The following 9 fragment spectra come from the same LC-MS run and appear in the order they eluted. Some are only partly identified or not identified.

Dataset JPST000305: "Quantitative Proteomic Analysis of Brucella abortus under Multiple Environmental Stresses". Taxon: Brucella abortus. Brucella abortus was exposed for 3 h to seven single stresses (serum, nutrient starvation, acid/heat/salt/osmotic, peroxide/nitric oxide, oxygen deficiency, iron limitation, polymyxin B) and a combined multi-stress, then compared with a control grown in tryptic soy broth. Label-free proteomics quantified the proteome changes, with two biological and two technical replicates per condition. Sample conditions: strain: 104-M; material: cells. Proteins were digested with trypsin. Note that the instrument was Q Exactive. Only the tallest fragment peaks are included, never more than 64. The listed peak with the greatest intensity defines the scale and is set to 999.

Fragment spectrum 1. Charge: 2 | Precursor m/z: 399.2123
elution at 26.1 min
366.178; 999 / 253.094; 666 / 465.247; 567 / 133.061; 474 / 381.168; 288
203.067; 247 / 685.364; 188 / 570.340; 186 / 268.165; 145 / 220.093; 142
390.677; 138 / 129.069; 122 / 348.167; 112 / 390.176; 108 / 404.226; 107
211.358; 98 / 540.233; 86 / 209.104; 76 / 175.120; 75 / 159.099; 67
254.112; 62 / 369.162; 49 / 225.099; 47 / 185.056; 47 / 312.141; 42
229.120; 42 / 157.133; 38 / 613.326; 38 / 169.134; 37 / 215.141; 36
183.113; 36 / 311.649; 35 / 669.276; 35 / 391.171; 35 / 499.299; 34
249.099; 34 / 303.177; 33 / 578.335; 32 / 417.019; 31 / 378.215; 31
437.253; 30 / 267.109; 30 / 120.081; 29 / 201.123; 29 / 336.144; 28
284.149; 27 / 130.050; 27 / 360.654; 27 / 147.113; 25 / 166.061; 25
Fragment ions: none made
Top hit: no peptide assigned

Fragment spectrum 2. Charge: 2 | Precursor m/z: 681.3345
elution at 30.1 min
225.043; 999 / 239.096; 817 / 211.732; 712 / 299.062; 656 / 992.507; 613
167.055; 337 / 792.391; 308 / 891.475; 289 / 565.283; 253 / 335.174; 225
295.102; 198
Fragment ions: 992.507: y10, 792.391: y8, 565.283: y11^2+, 335.174: y3
Top hit: MTHTVGLGTEMGK (prob. 0.90)

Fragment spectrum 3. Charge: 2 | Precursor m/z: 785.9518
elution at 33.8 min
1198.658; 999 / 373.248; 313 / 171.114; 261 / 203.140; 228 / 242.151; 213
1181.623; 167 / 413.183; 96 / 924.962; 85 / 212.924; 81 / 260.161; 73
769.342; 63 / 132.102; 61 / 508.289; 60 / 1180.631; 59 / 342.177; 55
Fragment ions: none made
Top hit: unidentified

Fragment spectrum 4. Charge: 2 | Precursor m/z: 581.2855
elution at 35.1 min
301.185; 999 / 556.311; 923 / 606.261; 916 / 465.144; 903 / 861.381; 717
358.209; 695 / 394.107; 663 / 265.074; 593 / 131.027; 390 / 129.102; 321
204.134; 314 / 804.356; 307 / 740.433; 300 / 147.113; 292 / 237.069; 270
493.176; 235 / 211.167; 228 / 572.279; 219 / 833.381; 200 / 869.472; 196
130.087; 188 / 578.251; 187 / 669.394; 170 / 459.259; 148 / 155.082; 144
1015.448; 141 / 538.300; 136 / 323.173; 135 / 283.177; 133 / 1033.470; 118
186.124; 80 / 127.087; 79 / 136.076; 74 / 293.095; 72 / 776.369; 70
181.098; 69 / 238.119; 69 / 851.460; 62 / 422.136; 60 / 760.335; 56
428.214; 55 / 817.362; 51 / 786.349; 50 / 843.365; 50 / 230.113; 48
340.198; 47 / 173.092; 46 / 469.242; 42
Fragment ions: none made
Top hit: no confident match

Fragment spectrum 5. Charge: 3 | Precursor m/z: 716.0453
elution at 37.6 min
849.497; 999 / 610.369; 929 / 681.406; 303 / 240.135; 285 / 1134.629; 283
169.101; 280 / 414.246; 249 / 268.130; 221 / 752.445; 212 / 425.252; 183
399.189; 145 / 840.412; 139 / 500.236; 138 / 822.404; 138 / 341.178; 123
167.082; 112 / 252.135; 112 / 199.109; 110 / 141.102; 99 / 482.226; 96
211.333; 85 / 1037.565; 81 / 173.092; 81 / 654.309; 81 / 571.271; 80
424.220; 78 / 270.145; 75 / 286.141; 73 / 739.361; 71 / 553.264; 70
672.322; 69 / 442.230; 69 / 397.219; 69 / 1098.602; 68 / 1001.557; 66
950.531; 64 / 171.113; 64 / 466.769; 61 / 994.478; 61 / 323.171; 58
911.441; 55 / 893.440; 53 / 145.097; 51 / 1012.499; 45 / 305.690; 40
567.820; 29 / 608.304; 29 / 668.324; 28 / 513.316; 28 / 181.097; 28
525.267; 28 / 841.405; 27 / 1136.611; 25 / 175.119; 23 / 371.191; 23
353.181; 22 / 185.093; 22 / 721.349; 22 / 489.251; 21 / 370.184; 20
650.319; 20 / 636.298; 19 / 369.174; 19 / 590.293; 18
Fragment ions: none made
Top hit: not identified

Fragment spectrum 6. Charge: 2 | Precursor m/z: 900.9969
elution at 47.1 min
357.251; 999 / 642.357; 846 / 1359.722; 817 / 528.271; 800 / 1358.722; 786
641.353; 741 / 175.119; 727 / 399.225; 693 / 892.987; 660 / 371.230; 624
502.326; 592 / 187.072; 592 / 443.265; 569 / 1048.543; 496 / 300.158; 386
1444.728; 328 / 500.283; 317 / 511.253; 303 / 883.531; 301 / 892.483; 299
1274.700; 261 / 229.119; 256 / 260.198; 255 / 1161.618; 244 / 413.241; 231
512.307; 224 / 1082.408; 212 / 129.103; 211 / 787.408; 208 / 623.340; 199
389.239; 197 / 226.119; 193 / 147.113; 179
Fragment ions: 357.251: y3, 1359.722: y12 iso1, 1358.722: y12, 641.353: b6, 443.265: b4, 1444.728: b13, 892.483: precursor-NH3^2+, 260.198: y2, 129.103: y1-H2O, 623.340: b6-H2O, 147.113: y1
Top hit: KGEKPTSTLMELEPLK (prob. 0.80) / other (prob. 0.20)

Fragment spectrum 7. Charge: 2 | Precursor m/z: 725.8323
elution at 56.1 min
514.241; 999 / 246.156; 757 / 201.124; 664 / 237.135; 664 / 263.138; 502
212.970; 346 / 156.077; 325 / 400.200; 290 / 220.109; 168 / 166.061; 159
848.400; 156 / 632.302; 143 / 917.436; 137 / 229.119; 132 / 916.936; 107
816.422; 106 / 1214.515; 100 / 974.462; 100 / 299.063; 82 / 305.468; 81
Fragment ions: none made
Top hit: no reliable match

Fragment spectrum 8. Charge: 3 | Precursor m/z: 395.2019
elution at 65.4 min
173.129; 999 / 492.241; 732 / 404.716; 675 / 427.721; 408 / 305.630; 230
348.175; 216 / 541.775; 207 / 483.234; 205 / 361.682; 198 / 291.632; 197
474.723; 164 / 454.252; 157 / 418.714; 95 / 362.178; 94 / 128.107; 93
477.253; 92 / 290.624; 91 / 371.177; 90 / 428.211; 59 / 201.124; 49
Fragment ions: none made
Top hit: none found

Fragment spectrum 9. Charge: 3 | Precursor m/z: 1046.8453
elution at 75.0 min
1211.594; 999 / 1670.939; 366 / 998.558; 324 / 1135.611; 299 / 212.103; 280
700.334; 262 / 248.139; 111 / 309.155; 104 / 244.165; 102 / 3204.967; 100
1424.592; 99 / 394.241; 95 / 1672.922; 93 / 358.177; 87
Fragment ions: 1211.594: y21^2+, 998.558: y9, 1135.611: y10, 700.334: b6-NH3, 248.139: a2, 358.177: b3-NH3
Top hit: QFVENVPFYGFGVMC(+57.02)LDHPEVQALVSR (prob. 0.60) / other (prob. 0.40)